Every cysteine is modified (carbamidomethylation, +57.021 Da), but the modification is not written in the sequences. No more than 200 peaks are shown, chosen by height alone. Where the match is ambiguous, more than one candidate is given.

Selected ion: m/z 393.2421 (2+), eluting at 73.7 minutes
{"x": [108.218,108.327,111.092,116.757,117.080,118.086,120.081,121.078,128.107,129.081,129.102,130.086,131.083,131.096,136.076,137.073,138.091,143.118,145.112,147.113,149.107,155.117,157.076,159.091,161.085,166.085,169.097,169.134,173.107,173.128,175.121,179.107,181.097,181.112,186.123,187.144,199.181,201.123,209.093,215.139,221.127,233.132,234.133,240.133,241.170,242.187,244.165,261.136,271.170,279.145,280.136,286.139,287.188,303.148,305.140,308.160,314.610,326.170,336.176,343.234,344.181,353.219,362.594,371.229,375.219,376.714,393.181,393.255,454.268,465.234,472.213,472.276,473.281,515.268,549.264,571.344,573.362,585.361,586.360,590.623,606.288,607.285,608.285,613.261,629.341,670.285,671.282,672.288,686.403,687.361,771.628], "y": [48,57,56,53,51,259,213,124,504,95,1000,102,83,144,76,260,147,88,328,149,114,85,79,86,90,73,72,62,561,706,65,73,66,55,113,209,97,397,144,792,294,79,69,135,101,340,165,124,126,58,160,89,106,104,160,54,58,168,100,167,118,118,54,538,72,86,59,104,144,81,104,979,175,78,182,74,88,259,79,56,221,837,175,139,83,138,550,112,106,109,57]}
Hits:
- VTLKEPV, probability 0.99
Modified residues: none; Formula: C36H64N8O11; Error: +0.2 ppm; Share of listed intensity explained: 31%; Bonds covered: 6 of 6; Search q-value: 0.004; Measured neutral mass: 784.470 Da
Fragment assignments:
m/z 118.09: y1
m/z 173.13: a2
m/z 201.12: b2
m/z 215.14: y2
m/z 326.17: y3-H2O
m/z 343.23: internal TLK
m/z 344.18: y3
m/z 353.22: internal LKE-H2O
m/z 371.23: internal LKE
m/z 454.27: y4-H2O
m/z 472.28: y4
m/z 473.28: y4 isotope
m/z 571.34: b5
m/z 585.36: y5
m/z 586.36: y5 isotope
m/z 686.40: y6

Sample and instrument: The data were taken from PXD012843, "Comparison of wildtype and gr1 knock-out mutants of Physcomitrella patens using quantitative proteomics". The sample was sourced from Physcomitrium patens. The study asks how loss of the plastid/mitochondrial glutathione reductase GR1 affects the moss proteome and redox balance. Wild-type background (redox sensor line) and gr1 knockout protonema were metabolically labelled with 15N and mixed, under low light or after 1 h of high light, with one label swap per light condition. Sample details: material: protonema; treatment: low light; mixed genotypes: wild type background (plastid roGFP2 sensor line) and gr1 knockout. Proteins were digested with trypsin. Run on Q Exactive, fragmented with HCD.